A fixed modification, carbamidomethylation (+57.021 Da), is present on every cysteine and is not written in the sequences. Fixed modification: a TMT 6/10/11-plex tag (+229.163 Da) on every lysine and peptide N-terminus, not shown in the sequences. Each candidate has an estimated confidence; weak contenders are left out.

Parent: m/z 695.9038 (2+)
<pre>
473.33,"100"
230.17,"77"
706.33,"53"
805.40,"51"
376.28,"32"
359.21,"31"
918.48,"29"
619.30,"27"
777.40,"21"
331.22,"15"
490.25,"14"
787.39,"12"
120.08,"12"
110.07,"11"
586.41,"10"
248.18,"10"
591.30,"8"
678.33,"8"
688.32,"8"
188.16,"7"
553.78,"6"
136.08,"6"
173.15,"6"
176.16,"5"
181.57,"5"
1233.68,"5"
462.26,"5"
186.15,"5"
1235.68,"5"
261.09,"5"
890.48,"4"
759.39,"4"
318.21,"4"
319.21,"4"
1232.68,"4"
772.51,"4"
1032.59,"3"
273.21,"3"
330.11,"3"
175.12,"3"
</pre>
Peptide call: EMESVIPK (secure, 99%)
Elemental formula: C56[13C]8H109N11[15N]2O18S
Mass error: -0.9 ppm
Matched intensity: 83%
Backbone bonds with an ion: 7 of 7
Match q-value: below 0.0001
Organism: Mus musculus
Measured neutral mass: 1389.793 Da
Order not shown by the fragments: none
Peak identities:
y2: 473.33
cleaved tag: 230.17
b4: 706.33
b5: 805.40
y1: 376.28
b1: 359.21
b6: 918.48
b3: 619.30
a5: 777.40
a1: 331.22
b2: 490.25
b5-H2O: 787.39
y3: 586.41
a3: 591.30
a4: 678.33
b4-H2O: 688.32
a2: 462.26
int(ME): 261.09
a6: 890.48
y5: 772.51
y7: 1032.59

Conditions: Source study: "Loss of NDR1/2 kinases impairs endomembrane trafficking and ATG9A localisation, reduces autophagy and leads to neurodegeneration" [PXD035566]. The biological source of the sample is Mus musculus. The sample: strain: C57BL/6J background; material: hippocampus; time: postnatal day 20; extract: total proteome (phospho-enrichment flow-through), high-pH reversed-phase fraction; tmt mix: 5 control and 5 Ndr1/2 double knockout hippocampi; fraction: high-pH fraction 4. The sample was digested using trypsin. For these measurements the instrument was Orbitrap Eclipse and fragmentation was done by HCD.